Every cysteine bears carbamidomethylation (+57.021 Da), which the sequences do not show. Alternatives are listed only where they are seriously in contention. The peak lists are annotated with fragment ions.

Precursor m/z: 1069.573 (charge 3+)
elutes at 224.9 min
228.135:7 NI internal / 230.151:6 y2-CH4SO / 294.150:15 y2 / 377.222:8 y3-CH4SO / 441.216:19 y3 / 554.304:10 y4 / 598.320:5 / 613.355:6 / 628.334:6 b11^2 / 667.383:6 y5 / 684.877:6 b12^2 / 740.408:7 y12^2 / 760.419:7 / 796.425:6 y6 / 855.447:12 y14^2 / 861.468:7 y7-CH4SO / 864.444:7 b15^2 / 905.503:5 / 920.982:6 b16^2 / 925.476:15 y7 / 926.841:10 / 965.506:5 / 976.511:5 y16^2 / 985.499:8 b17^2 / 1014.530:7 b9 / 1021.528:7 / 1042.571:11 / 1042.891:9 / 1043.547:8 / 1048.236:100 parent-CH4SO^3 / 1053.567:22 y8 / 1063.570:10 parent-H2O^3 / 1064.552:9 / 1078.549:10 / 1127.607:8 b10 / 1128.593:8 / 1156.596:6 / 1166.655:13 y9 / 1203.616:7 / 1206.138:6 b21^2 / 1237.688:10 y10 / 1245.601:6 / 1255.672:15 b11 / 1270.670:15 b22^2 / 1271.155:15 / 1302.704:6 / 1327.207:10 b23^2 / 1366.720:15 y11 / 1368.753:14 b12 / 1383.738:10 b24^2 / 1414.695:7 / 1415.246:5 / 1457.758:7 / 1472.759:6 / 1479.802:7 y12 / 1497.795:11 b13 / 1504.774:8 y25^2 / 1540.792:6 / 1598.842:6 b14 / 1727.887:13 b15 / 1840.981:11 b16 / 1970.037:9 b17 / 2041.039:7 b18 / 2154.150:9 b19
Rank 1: VVDDTNITRLQLETEIEALKEELLFM(ox)K (confidence 99%)
Theoretical neutral mass: 3205.6792 Da
Matched intensity: 74%
Cleavages seen: 18 of 26
Protein match: Keratin, type I cytoskeletal 18 (Krt18, P05784)
Residues: 181-207
Taxon: Mus musculus
Order not fixed by the main ion series: D3-R9, M26-K27

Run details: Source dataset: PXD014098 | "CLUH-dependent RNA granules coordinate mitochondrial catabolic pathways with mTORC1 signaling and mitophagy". This sample is of Mus musculus origin. Sample conditions: material: primary hepatocytes; genotype: liver-specific Cluh knockout. Digestion protease: trypsin. Acquired on Q Exactive with HCD.